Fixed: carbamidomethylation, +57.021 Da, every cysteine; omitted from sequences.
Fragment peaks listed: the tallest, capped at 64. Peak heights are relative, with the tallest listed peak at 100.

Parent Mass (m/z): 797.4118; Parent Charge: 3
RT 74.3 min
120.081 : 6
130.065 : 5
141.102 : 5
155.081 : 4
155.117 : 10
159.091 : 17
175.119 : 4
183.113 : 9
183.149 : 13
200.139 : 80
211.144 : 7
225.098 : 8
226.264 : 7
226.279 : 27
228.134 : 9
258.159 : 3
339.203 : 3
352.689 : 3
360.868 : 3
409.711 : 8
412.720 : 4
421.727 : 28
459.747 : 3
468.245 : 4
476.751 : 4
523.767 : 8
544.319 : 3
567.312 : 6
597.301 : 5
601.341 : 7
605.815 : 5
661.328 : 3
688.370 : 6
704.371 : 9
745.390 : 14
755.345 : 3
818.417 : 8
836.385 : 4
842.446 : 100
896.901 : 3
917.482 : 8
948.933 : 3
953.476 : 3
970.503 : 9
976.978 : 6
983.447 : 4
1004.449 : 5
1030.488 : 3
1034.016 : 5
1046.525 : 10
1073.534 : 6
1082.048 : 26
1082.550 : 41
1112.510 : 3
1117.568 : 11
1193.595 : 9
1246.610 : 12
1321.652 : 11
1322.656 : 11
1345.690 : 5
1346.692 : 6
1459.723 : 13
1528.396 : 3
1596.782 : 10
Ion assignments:
y9 842.446
a2 200.139
y21²⁺ M+1 1082.550
y9²⁺ 421.727
y21²⁺ 1082.048
y8 745.390
y14 1459.723
internal IP-CO 183.149
y12 1246.610
y11 1117.568
y15 1596.782
y10 970.503
b2 228.134
y6 601.341
internal IP 211.144
internal PLGAEV 567.312
y21-NH3²⁺ 1073.534
y13 M+1 1346.692
y19²⁺ 976.978
y7 688.370
imm(F) 120.081
y13 1345.690
y10-H2O²⁺ 476.751
y9-H2O²⁺ 412.720
internal PLGAE 468.245
internal PG 155.081
y1 175.119
internal PLGA 339.203
y5 544.319
y10-NH3 953.476
Peptide call: NIPLGAEVHNVEFQPGSGGQLAR - 99%
Mods: none | Formula: C104H164N32O33 | Precursor mass error: -0.1 ppm | Matched intensity: 66% | Bond coverage: 14 of 22 | Taxon: Chlamydomonas reinhardtii | Observed mass: 2389.214 Da | Residues whose order the peaks leave open: N1-I2, P3-L4, G5-V8, G19-A22

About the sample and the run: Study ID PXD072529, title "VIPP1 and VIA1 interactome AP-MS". The study covers Synechocystis sp. PCC 6803 and Chlamydomonas reinhardtii. Recorded for this sample: extract: co-immunoprecipitation eluate, in-gel trypsin digest. Protease: trypsin. The peptide ions were fragmented by HCD.